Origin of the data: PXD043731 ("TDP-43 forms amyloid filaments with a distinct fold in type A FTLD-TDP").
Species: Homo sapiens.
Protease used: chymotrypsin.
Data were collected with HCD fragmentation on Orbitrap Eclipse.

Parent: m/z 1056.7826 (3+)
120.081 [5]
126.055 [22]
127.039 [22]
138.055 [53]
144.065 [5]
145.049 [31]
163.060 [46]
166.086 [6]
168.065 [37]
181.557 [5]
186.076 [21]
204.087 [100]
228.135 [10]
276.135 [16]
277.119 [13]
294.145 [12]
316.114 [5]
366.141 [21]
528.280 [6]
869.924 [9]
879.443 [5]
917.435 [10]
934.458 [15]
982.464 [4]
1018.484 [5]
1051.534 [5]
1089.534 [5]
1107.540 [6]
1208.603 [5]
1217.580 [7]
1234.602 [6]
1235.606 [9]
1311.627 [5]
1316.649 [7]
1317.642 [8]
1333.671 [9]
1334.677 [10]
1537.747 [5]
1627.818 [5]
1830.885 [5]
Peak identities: none made
Best candidate: no peptide assigned
Measured neutral mass: 3167.326 Da